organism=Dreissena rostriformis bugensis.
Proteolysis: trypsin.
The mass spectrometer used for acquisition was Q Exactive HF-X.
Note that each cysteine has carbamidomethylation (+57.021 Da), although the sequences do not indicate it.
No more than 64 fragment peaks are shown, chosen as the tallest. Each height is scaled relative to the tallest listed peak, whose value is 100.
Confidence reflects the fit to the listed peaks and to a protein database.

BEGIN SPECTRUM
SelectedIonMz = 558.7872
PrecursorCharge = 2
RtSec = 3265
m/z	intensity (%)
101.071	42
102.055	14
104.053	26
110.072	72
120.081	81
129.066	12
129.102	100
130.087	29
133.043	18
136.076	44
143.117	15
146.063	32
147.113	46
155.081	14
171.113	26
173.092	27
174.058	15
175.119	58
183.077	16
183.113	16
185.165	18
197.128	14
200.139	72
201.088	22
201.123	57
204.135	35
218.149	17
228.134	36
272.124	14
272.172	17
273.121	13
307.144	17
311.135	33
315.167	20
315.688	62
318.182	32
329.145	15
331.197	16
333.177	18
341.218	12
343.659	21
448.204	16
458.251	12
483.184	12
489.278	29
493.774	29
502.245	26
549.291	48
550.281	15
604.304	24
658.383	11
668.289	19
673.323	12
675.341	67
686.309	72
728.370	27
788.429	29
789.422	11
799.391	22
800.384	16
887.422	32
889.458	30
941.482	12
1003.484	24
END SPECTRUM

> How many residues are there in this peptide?
10 residues.

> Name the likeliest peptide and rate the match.
1. IGFIHTDEGK 99%

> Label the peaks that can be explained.
| m/z | ion |
|---|---|
| 102.055 | imm. E |
| 110.072 | imm. H |
| 120.081 | imm. F |
| 129.102 | y1-18 |
| 130.087 | y1-17 |
| 143.117 | a2 |
| 147.113 | y1 |
| 171.113 | b2 |
| 204.135 | y2 |
| 315.167 | y3-18 |
| 318.182 | b3 |
| 333.177 | y3 |
| 343.659 | y6^2 |
| 448.204 | y4 |
| 483.184 | HTDE internal |
| 502.245 | y9^2 |
| 550.281 | prec-17^2 |
| 686.309 | y6 |
| 799.391 | y7 |
| 1003.484 | y9 |

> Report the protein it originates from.
NADP-dependent oxidoreductase domain-containing protein (DPMN_009316, A0A9D4MWP2, Dreissena polymorpha), residues 238 to 247.

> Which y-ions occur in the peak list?
y1, y2, y3, y4, y6, y7 and y9.

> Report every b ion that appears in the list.
b2 and b3.

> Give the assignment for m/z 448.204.
Ion: y4. m/z: 448.204. Corresponds to the last 4 residues (DEGK), charge 1+.